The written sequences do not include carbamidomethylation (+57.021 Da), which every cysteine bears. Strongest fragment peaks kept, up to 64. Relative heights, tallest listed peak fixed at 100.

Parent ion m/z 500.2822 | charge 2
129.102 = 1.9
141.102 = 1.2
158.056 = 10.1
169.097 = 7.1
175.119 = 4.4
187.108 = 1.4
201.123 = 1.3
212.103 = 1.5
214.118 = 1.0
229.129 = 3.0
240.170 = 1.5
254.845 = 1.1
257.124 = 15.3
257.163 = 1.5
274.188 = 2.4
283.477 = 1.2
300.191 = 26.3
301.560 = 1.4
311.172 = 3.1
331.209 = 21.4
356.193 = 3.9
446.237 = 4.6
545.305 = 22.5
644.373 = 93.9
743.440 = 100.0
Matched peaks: 175.119: y1 | 274.188: y2 | 331.209: y3 | 446.237: y4 | 545.305: y5 | 644.373: y6 | 743.440: y7 | 158.056: b1 | 257.124: b2 | 356.193: b3 | 257.163: y2-NH3 | 229.129: a2
Candidates:
- (+43.01)-NVVVVDGVR 90%
PTMs: carbamylation on the N-terminus; Molecular formula: C42H74N14O14; Calculated mass: 998.5509 Da; Precursor mass error: -1.0 ppm; Bonds covered: 8 of 8; Protein match: Trifunctional enzyme subunit beta, mitochondrial (HADHB, P55084); Location: 53-61; Protein's organism: Homo sapiens; Observed mass: 998.550 Da; Order taken from the database: none

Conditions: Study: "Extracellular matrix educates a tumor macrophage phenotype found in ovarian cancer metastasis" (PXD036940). Source organism: Homo sapiens. Conditions of this sample: clinical group: ovarian cancer metastasis; extract: ECM enrichment, urea solubilization, trypsin digest. Digestion was done with trypsin. Spectra were acquired on Q Exactive.